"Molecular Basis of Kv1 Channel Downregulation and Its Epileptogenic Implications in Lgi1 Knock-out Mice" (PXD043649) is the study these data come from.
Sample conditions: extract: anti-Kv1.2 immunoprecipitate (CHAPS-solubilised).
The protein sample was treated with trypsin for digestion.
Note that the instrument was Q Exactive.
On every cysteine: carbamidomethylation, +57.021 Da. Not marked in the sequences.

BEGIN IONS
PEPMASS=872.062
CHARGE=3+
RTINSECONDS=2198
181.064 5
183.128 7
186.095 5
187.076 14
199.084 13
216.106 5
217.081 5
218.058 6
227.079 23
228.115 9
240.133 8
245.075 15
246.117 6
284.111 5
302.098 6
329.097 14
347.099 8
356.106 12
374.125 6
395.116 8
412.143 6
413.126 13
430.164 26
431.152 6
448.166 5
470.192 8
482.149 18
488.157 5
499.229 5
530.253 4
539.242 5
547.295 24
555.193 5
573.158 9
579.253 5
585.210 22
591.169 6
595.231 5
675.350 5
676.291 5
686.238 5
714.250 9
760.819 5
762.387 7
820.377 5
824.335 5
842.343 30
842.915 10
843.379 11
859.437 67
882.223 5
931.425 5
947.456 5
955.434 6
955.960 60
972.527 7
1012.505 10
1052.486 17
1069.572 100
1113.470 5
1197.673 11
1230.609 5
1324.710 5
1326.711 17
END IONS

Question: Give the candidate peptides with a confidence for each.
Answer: EDEGCLPEGGEDEKPLPSQPFQR (confidence 99%)

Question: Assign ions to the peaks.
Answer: 217.081 is a2, 218.058 is int(GC), 245.075 is b2, 302.098 is int(DEG), 347.099 is int(EGC), 356.106 is b3-H2O, 374.125 is b3, 413.126 is b4-H2O, 547.295 is y4, 573.158 is b5-H2O, 585.210 is int(PEGGED), 591.169 is b5, 675.350 is y5, 686.238 is b6-H2O, 762.387 is y6, 842.915 is y15^2, 859.437 is y7, 947.456 is y17-NH3^2, 955.960 is y17^2, 972.527 is y8, 1012.505 is y18^2, 1069.572 is y9, 1197.673 is y10, 1326.711 is y11

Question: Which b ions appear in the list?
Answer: b2, b3 and b5.